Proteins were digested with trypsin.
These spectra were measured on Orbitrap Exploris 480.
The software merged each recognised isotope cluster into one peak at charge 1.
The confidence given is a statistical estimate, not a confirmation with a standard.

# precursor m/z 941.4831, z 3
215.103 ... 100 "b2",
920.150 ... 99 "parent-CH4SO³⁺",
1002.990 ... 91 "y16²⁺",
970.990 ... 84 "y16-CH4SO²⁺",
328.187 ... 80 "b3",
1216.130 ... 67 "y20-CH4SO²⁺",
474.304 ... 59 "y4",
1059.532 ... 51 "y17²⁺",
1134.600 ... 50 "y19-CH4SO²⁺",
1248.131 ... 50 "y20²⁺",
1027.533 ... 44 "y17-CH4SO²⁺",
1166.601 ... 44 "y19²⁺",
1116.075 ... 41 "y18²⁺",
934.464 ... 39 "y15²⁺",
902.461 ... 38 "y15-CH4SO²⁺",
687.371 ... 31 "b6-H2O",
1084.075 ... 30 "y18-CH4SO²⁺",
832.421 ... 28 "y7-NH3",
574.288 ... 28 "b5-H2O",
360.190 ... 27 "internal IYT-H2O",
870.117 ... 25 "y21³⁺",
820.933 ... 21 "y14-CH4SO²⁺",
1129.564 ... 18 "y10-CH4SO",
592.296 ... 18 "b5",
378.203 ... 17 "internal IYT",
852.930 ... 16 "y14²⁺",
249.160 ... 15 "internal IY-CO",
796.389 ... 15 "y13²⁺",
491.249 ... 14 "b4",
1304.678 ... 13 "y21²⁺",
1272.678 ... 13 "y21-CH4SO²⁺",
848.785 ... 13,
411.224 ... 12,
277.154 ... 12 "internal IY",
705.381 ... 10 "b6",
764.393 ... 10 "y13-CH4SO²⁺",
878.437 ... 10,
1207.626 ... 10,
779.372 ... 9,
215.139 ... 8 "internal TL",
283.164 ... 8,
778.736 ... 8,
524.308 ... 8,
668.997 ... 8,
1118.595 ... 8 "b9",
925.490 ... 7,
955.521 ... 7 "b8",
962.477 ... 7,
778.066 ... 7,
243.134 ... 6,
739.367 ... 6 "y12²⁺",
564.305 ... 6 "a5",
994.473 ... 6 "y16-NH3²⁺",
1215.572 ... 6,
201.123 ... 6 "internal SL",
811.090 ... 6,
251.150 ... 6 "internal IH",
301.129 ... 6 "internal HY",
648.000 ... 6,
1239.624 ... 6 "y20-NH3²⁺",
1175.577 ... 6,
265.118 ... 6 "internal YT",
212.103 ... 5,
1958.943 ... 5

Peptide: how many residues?
Peptide length = 23 residues.

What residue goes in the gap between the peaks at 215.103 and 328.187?
Measured gap 113.084 versus residue mass 113.084: a match to leucine or isoleucine (L/I).

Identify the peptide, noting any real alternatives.
DVIYTLIHYINQRPSC(cam)IM(ox)DVSLR [near certain]